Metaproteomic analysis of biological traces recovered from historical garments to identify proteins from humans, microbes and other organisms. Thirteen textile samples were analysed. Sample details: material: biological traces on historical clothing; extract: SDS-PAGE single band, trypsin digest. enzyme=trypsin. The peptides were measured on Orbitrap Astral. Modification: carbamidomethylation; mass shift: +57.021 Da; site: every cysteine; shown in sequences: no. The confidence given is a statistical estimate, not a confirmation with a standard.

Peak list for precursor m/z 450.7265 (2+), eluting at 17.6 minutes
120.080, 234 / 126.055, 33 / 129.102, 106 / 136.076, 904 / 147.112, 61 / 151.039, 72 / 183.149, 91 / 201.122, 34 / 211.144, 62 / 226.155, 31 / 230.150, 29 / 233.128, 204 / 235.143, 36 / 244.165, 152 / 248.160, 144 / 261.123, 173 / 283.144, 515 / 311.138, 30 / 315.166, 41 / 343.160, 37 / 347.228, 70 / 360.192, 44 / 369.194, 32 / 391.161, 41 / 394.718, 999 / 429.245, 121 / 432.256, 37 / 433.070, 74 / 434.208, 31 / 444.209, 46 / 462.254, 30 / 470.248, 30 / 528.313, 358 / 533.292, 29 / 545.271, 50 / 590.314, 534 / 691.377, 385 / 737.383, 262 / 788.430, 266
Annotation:
147.112	y1 +K
248.160	y2 +T
347.228	y3 +V
462.254	y4 +D
533.292	y5 +A
590.314	y6 +G
737.383	y7 +F
369.194	y7^2
311.138	b2 +YF
129.102	y1-H2O
230.150	y2-H2O
360.192	y7-H2O^2
283.144	a2
201.122	internal VT
343.160	internal GADV
391.161	internal FGAD
120.080	F immonium
136.076	Y immonium
Candidate: YFGADVTK
Probability correct: 99%
Other candidates: nothing close
Chemical formula: C42H61N9O13
Monoisotopic mass: 899.4389 Da
Mass error: -0.5 ppm
Explained intensity: 49%
Backbone bonds with an ion: 7 of 7
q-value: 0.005
Measured neutral mass: 899.438 Da